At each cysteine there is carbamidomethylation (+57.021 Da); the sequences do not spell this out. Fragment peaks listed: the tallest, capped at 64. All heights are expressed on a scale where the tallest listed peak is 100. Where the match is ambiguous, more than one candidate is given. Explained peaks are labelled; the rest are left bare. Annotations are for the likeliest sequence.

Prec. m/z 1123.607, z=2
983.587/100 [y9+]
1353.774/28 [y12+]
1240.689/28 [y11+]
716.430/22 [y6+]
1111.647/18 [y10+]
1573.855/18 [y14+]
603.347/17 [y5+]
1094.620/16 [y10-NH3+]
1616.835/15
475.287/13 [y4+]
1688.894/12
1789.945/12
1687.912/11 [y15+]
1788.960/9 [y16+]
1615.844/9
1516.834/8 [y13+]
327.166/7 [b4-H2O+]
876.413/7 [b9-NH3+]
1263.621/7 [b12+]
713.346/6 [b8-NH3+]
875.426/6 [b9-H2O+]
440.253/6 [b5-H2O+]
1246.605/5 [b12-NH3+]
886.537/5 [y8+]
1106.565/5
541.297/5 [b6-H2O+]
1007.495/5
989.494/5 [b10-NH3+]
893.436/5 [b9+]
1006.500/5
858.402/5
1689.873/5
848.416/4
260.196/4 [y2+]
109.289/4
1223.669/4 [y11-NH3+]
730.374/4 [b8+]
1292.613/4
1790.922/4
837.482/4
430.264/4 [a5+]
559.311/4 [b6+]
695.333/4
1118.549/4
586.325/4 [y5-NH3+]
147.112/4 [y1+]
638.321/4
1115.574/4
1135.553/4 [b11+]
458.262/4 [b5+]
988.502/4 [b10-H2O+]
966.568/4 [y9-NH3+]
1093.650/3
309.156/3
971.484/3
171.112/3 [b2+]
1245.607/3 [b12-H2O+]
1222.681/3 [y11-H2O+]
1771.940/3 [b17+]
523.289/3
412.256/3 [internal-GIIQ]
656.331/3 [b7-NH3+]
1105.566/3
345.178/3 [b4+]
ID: GLSSLTNGYLEQPGIIQSQLK - 0.99
Monoisotopic mass: 2245.1954 Da; Bond coverage: 16 of 20; Stretches of unproven order: G1-L2, G14-I15, S18-Q19

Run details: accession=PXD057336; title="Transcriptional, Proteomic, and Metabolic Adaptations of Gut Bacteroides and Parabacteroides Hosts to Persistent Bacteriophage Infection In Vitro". The proteins had been digested by trypsin. The measurements used Orbitrap Exploris 480 as the mass spectrometer and HCD for fragmentation.